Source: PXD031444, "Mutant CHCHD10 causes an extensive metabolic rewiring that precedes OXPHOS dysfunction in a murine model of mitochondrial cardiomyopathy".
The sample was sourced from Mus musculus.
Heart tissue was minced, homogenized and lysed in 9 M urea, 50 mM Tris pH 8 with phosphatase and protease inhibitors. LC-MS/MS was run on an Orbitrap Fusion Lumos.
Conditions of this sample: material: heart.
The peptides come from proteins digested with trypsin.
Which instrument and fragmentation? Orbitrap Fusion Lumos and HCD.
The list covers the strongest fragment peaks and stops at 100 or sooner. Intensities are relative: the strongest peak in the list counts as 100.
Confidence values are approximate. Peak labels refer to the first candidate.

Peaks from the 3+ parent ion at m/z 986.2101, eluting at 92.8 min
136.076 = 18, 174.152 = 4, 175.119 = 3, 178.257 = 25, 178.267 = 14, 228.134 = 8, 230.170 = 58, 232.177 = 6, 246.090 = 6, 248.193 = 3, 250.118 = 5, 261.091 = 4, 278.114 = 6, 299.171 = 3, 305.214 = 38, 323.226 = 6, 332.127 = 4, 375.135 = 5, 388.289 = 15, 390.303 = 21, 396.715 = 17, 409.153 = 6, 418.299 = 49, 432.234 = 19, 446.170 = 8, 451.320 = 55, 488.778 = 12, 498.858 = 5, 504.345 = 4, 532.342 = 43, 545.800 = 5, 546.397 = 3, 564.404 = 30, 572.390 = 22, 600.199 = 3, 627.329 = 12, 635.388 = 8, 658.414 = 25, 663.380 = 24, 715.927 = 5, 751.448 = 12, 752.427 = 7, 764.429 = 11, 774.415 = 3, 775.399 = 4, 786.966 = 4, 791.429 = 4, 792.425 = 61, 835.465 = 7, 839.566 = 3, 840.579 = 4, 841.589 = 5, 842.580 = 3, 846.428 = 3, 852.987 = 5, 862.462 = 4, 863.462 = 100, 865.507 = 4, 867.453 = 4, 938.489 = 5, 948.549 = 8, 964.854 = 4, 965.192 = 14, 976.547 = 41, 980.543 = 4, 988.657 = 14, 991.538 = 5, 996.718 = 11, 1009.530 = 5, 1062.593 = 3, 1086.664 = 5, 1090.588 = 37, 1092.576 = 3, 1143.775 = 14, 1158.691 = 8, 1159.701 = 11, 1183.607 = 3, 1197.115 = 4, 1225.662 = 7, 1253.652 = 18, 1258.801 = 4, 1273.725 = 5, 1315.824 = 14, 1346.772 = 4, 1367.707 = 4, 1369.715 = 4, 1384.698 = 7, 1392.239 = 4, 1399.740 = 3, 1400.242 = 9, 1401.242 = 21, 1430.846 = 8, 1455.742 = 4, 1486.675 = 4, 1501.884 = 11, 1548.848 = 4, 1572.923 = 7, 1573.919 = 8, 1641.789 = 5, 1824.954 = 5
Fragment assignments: 451.320 y1; 564.404 y2; 498.858 y3^2; 1143.775 y4; 572.390 y4^2; 1258.801 y5; 1315.824 y6; 658.414 y6^2; 1430.846 y7; 715.927 y7^2; 1501.884 y8; 751.448 y8^2; 1572.923 y9; 786.966 y9^2; 418.299 b1; 532.342 b2; 663.380 b3; 792.425 b4; 863.462 b5; 976.547 b6; 1090.588 b7; 1253.652 b8; 1384.698 b9; 1455.742 b10; 1641.789 b12; 1197.115 b16^2; 546.397 y2-18; 774.415 b4-18; 775.399 b4-17; 846.428 b5-17; 390.303 a1; 504.345 a2; 635.388 a3; 764.429 a4; 835.465 a5; 948.549 a6; 1062.593 a7; 1225.662 a8; 228.134 internal IN; 246.090 internal NM; 250.118 internal NY-28; 261.091 internal ME; 278.114 internal NY; 299.171 internal AIN; 332.127 internal MEA; 375.135 internal NME; 409.153 internal NYM; 446.170 internal NMEA; 752.427 internal GDFK[TMTpro]; 136.076 imm Y; 305.214 whole tag; 1573.919 y9 iso1
Peptide: [TMTpro]-LNMEAINYMAADGDFK[TMTpro]IK[TMTpro] (almost certain)
PTMs: a TMTpro tag on the N-terminus, a TMTpro tag on K16 and a TMTpro tag on K18 | Elemental formula: C114[13C]21H217N25[15N]6O37S2 | Bond coverage: 17 of 17 | Taxon: Mus musculus